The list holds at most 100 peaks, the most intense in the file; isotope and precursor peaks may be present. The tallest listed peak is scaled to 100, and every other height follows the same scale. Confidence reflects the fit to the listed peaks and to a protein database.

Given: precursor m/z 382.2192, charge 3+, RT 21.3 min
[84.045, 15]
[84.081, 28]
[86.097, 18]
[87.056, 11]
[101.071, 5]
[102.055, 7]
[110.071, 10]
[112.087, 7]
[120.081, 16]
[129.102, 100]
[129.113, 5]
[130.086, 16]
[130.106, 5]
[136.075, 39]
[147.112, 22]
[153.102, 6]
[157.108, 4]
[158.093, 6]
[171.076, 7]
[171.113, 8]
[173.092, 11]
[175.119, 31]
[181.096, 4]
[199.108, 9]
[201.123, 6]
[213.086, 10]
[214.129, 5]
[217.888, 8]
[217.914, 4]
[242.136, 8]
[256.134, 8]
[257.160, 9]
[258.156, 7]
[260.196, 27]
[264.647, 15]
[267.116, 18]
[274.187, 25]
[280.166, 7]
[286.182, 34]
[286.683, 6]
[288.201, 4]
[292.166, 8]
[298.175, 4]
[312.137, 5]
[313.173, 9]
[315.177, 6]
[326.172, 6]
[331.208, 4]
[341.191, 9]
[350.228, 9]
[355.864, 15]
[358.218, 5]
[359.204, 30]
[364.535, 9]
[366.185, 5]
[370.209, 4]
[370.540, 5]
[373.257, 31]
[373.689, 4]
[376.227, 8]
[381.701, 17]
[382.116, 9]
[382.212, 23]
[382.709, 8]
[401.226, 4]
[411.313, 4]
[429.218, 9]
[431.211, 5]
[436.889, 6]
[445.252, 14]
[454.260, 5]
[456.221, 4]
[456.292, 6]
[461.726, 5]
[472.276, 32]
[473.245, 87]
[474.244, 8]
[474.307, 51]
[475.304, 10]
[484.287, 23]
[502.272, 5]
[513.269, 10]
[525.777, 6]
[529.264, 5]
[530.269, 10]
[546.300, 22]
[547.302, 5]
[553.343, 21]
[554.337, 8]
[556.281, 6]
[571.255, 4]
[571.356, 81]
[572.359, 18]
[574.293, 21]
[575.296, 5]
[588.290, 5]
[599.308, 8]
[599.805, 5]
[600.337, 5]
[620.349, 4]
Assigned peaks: y1 (175.119) | y2 (274.187) | y3 (373.257) | y4 (474.307) | y5 (571.356) | y5++ (286.182) | b2 (258.156) | b3 (359.204) | b4 (473.245) | b5 (574.293) | y1-H2O (157.108) | y1-NH3 (158.093) | y2-NH3 (257.160) | y4-H2O (456.292) | y5-H2O (553.343) | b3-H2O (341.191) | b4-NH3 (456.221) | b5-H2O (556.281) | a1 (129.113) | a3 (331.208) | a4 (445.252) | a5 (546.300) | internal PTV-H2O (280.166) | internal PTV (298.175) | immonium N (87.056) | immonium R-NH3 (112.087) | y5++ isotope (286.683) | b4 isotope (474.244) | a5 isotope (547.302) | y5 isotope (572.359) | b5 isotope (575.296)
Leading candidate: RTTNTPTVVR [0.99]
Elemental formula: C47H85N17O16
Calculated monoisotopic mass: 1143.6360 Da
Share of listed intensity explained: 43%
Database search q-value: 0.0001
From protein: Host cell factor 1 (Hcfc1, Q61191)
Protein positions: 1137-1146

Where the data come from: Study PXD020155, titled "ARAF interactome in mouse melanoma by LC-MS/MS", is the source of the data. The sample material stems from Mus musculus. Sample conditions: strain: NRAS-mutated mouse melanoma cells; material: cultured melanoma cells; medium: HAM F-12 with 10% fetal bovine serum; extract: anti-ARAF immunoprecipitation, on-bead tryptic digest. Peptides were produced with trypsin as the protease. Spectra from Q Exactive HF-X, fragmentation method HCD.